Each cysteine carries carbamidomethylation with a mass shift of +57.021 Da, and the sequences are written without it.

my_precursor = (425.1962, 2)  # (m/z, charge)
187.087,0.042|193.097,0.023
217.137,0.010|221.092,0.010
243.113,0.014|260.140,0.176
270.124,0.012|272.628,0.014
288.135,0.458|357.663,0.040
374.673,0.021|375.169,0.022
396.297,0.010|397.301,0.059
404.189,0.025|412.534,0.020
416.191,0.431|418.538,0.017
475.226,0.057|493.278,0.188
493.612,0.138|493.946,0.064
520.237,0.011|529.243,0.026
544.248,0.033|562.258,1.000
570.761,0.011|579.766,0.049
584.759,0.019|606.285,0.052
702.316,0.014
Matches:
1. TWSANDR (near certain)
Mods: none
Mass error: +0.2 ppm
Intensity explained: 73%
Backbone bonds with an ion: 4 of 6
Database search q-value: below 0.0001
Measured neutral mass: 848.378 Da
Stretches of unproven order: N5-R7
Labelled peaks: [(404.189, "y3+"), (475.226, "y4+"), (562.258, "y5+"), (374.673, "y6++"), (288.135, "b2+"), (375.169, "b3+"), (544.248, "y5-H2O+"), (272.628, "y5-H2O++"), (270.124, "b2-H2O+"), (260.140, "a2+"), (416.191, "parent-H2O++")]

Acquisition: The sample under study is from Staphylococcus aureus. Recorded for this sample: strain: USA300 JE2; material: cells; medium: tryptic soy agar with 100 mM MgCl2; time: 24 h growth; extract: streptavidin enrichment of probe-labelled proteins. The digest was prepared with trypsin. Spectra were recorded on LTQ Orbitrap using CID fragmentation.